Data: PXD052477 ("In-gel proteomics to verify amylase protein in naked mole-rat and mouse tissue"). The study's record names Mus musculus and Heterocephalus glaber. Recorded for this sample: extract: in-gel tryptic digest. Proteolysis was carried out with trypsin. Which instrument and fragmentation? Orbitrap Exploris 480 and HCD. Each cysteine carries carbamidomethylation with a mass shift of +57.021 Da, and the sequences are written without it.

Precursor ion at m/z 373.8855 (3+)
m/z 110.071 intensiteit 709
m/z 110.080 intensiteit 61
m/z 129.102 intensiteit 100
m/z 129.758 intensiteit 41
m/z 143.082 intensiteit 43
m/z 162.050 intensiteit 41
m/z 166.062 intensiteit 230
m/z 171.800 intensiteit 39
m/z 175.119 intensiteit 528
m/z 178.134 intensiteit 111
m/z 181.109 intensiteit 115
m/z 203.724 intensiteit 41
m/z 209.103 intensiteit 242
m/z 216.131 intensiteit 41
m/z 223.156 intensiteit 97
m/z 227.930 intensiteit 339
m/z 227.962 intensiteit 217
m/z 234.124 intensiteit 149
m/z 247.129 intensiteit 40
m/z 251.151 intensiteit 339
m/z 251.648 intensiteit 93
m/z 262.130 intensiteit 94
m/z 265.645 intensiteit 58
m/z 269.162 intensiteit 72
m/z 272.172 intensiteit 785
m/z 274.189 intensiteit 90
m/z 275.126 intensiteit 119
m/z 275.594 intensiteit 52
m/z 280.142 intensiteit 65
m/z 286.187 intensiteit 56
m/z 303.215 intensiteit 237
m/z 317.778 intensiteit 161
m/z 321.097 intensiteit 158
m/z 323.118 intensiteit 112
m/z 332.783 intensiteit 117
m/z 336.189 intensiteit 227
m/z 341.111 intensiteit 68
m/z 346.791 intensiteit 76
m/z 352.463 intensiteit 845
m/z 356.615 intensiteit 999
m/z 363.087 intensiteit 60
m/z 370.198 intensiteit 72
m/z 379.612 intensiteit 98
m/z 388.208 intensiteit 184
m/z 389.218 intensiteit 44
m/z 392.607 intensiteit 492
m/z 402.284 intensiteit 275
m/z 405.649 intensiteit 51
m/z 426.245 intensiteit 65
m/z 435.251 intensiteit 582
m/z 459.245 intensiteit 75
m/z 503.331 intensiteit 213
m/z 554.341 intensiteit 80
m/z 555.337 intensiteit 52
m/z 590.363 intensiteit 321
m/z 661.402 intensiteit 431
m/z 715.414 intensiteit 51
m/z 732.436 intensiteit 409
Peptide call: LHHAASTVKR - confident
Mods: none
Calculated monoisotopic mass: 1118.6309 Da
Precursor error: +3.4 ppm
Share of listed intensity explained: 48%
Backbone bonds with an ion: 9 of 9
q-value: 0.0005
Observed mass: 1118.635 Da
Specificity: one end was not made by the enzyme
Order taken from the database: none
Fragment assignments: y1 at 175.119 | y2 at 303.215 | y3 at 402.284 | y4 at 503.331 | y5 at 590.363 | y6 at 661.402 | y7 at 732.436 | y8 2+ at 435.251 | y9 3+ at 336.189 | b2 at 251.151 | b3 at 388.208 | b4 at 459.245 | b5 2+ at 265.645 | y2-NH3 at 286.187 | y7-NH3 at 715.414 | y8-H2O 2+ at 426.245 | b3-H2O at 370.198 | a2 at 223.156 | int(AA) at 143.082 | int(HA-CO) at 181.109 | int(HA) at 209.103 | int(HH-CO) at 247.129 | int(HH) at 275.126 | int(HAA) at 280.142 | H immonium at 110.071